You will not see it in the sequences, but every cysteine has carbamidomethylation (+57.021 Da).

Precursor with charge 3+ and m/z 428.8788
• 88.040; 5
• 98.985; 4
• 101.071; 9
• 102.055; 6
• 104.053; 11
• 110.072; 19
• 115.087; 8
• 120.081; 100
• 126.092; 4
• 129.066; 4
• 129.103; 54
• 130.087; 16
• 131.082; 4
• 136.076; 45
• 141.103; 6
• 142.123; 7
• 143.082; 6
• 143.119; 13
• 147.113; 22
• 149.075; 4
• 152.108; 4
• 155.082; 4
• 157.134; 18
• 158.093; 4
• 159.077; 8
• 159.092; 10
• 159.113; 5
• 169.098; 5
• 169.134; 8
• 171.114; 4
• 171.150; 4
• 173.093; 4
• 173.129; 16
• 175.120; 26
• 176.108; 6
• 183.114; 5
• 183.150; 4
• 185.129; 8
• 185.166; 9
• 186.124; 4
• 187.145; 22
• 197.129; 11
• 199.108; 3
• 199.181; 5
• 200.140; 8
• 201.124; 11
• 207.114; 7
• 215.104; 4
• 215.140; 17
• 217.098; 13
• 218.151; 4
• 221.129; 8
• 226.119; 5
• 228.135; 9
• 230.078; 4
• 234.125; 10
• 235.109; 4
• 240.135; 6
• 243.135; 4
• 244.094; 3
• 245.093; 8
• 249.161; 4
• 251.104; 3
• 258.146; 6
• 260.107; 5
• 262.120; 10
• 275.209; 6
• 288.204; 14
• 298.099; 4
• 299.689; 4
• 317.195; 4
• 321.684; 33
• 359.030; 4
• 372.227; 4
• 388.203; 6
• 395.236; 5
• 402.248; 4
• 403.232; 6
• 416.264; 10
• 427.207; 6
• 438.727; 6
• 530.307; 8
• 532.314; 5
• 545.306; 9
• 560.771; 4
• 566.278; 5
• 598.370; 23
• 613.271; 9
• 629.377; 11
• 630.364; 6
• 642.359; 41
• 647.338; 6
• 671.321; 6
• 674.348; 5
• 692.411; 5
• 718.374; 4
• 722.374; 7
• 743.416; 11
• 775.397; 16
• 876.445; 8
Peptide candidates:
1) FNFTGADQEKK (0.99)
Mods: none
Calculated monoisotopic mass: 1283.6146 Da
Intensity explained: 31%
Bond coverage: 8 of 10
Precursor neutral mass: 1283.615 Da
Order not shown by the fragments: F1-N2, Q8-E9
Ion assignments:
  88.040 immonium D
  101.071 immonium Q
  102.055 immonium E
  120.081 immonium F
  129.103 y1-H2O
  130.087 y1-NH3
  147.113 y1
  234.125 a2
  244.094 internal GAD
  245.093 b2-NH3
  258.146 y4-NH3 2+
  262.120 b2
  275.209 y2
  388.203 y7 2+
  438.727 y8 2+
  532.314 y4
  560.771 y10-NH3 2+
  647.338 y5
  718.374 y6
  775.397 y7
  876.445 y8

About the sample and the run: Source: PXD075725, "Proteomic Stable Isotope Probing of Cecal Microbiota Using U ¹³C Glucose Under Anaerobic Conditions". Proteins extracted from anaerobic cultures, FASP trypsin digestion (30 kDa filters), desalted; 1 µg peptides on XSelect CSH C18 nanoLC, 90 min gradient, Orbitrap Fusion DDA, HCD MS2 at 30,000 resolution, 5 m/z isolation window. Sample details: organism: mouse cecal microbiota; treatment: 100% U-13C glucose labelling; medium: deoxygenated M9 medium with 0.3 g/L sodium thioglycolate; setting: anaerobic incubation. Proteolytic enzyme: trypsin. The fragmentation method was HCD, and the measurements were made on Orbitrap Fusion Lumos.